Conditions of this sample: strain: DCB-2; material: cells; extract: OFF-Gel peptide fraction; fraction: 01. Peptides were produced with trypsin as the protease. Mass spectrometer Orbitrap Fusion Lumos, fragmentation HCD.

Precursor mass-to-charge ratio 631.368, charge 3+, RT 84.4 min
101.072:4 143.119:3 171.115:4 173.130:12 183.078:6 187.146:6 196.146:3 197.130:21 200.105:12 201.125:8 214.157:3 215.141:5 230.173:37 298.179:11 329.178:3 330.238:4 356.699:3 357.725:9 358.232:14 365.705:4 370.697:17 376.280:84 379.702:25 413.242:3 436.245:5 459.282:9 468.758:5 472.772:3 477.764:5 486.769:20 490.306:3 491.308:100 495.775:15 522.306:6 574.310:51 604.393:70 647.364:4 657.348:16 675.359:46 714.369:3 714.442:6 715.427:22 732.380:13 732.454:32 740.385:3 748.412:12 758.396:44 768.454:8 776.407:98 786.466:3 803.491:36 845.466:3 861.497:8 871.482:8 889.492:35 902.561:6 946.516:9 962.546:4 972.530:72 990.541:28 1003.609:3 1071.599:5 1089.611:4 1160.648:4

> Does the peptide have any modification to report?
Yes. What should be reported: a TMT 6/10/11-plex tag on the N-terminus and a TMT 6/10/11-plex tag on K13.

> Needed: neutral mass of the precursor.
Take the m/z, subtract 1.00728, multiply what remains by 3, and you get 1891.082 Da.

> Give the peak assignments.
491.31 (y2), 776.41 (b5), 376.28 (y1), 972.53 (b7-H2O), 604.39 (y3), 574.31 (b3), 675.36 (b4), 758.40 (b5-H2O), 230.17 (tag ion), 803.49 (y5), 889.49 (b6), 732.45 (y4), 990.54 (b7), 715.43 (y4-NH3), 197.13 (internal TL-H2O), 657.35 (b4-H2O), 358.23 (b1), 200.11 (internal AQ), 173.13 (internal TV-CO), 748.41 (a5), 357.73 (y4-H2O++), 459.28 (b2), 861.50 (a6), 201.13 (internal TV), 871.48 (b6-H2O), 902.56 (y6), 714.44 (y4-H2O), 187.15 (internal TL-CO), 1071.60 (b8-H2O), 215.14 (internal TL), 1160.65 (b9), 1089.61 (b8), 962.55 (a7), 330.24 (a1), 647.36 (a4), 171.12 (internal VA), 101.07 (imm Q), 1003.61 (y7), 143.12 (internal VA-CO), 786.47 (y5-NH3)

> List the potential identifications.
  (+229.16)-QTDTTLTVAQLDK(+229.16) (confidence 99%)

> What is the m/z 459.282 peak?
m/z 459.282 represents b2, namely the first 2 residues (QT), charge 1+.

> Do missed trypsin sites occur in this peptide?
Zero missed sites.

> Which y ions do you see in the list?
y1, y2, y3, y4, y5, y6 and y7.